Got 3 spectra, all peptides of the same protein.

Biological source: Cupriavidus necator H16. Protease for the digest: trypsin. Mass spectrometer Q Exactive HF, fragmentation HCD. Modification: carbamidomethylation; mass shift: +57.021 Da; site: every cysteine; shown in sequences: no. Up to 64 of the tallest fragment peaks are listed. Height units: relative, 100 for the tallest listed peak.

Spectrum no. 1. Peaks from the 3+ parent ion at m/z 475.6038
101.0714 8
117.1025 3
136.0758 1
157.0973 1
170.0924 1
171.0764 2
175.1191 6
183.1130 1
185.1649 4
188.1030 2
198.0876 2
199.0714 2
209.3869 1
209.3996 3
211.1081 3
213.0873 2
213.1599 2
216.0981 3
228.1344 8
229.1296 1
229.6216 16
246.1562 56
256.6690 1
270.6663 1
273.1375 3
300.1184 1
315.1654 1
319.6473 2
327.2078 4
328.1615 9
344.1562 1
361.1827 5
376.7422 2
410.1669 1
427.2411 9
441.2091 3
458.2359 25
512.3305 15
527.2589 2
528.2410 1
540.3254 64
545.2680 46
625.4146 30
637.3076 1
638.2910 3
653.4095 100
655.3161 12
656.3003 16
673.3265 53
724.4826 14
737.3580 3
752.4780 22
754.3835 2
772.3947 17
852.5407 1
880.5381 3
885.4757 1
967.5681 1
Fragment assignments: 175.1191 (y1); 246.1562 (y2); 361.1827 (y3); 458.2359 (y4); 229.6216 (y4^2+); 545.2680 (y5); 273.1375 (y5^2+); 673.3265 (y6); 772.3947 (y7); 885.4757 (y8); 427.2411 (b5); 540.3254 (b6); 270.6663 (b6^2+); 653.4095 (b7); 327.2078 (b7^2+); 752.4780 (b8); 376.7422 (b8^2+); 880.5381 (b9); 967.5681 (b10); 229.1296 (y2-NH3); 344.1562 (y3-NH3); 441.2091 (y4-NH3); 527.2589 (y5-H2O); 528.2410 (y5-NH3); 655.3161 (y6-H2O); 656.3003 (y6-NH3); 328.1615 (y6-H2O^2+); 754.3835 (y7-H2O); 512.3305 (a6); 625.4146 (a7); 724.4826 (a8); 852.5407 (a9); 157.0973 (int. VG); 185.1649 (int. LV-CO); 188.1030 (int. QS-CO); 198.0876 (int. QS-H2O); 213.0873 (int. PD); 213.1599 (int. LV); 216.0981 (int. QS); 228.1344 (int. VQ); 300.1184 (int. SPD); 315.1654 (int. VQS); 101.0714 (Imm-Q)
Best hit: RVGGGLLVQSPDAR (confidence 99%)

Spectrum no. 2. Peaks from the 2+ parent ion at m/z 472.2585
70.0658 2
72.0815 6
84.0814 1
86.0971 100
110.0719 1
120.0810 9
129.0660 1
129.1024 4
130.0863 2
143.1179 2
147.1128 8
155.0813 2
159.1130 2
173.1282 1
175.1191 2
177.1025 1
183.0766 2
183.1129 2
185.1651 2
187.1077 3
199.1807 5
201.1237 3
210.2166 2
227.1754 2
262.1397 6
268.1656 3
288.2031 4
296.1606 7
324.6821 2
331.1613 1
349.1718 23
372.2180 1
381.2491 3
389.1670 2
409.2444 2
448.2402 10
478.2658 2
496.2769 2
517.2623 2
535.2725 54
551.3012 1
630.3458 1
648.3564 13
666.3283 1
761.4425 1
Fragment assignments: 147.1128 (y1); 262.1397 (y2); 349.1718 (y3); 448.2402 (y4); 535.2725 (y5); 648.3564 (y6); 324.6821 (y6^2+); 761.4425 (y7); 183.0766 (b2); 296.1606 (b3); 409.2444 (b4); 496.2769 (b5); 129.1024 (y1-H2O); 130.0863 (y1-NH3); 331.1613 (y3-H2O); 517.2623 (y5-H2O); 630.3458 (y6-H2O); 372.2180 (y7-H2O^2+); 478.2658 (b5-H2O); 155.0813 (a2); 268.1656 (a3); 381.2491 (a4); 159.1130 (int. SV-CO); 173.1282 (int. LS-CO); 183.1129 (int. LS-H2O); 187.1077 (int. SV); 199.1807 (int. LL-CO); 201.1237 (int. LS); 227.1754 (int. LL); 389.1670 (int. SVSD); 72.0815 (Imm-V); 84.0814 (Imm-K-NH3); 86.0971 (Imm-L/I)
Best hit: (pyro)-QALLSVSDK (confidence 99%)

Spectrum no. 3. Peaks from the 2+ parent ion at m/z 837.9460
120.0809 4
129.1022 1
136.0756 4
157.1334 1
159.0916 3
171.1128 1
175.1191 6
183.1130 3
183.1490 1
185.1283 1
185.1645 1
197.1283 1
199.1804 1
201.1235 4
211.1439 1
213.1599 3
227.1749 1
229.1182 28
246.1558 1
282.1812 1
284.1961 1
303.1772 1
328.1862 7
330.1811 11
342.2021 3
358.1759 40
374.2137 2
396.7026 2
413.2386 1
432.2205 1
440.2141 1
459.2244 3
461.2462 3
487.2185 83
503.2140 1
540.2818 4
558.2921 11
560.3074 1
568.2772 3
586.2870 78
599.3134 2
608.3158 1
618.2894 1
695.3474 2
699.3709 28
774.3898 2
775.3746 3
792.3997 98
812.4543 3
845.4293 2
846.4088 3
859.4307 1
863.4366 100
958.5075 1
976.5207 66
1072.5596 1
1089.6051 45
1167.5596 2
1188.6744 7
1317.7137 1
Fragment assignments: 175.1191 (y1); 246.1558 (y2); 303.1772 (y3); 374.2137 (y4); 461.2462 (y5); 608.3158 (y6); 695.3474 (y7); 792.3997 (y8); 396.7026 (y8^2+); 863.4366 (y9); 432.2205 (y9^2+); 976.5207 (y10); 1089.6051 (y11); 1188.6744 (y12); 1317.7137 (y13); 358.1759 (b3); 487.2185 (b4); 586.2870 (b5); 699.3709 (b6); 812.4543 (b7); 774.3898 (y8-H2O); 775.3746 (y8-NH3); 845.4293 (y9-H2O); 846.4088 (y9-NH3); 958.5075 (y10-H2O); 568.2772 (b5-H2O); 330.1811 (a3); 459.2244 (a4); 558.2921 (a5); 157.1334 (int. IA-CO); 185.1283 (int. IA); 185.1645 (int. VL-CO); 199.1804 (int. LI-CO); 201.1235 (int. VE-CO); 213.1599 (int. VL); 227.1749 (int. LI); 229.1182 (int. VE); 282.1812 (int. IAP); 328.1862 (int. VEV); 342.2021 (int. EVL); 120.0809 (Imm-F)
Best hit: (pyro)-QFVEVLIAPSFSAGAR (confidence 99%)

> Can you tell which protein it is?
Bifunctional purine biosynthesis protein PurH (purH, Q0KEC0).

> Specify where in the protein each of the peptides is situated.
QALLSVSDK (4-12), QFVEVLIAPSFSAGAR (334-349), RVGGGLLVQSPDAR (376-389).

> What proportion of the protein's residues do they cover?
Residues covered: 39; residues in the protein: 524; coverage: 7%.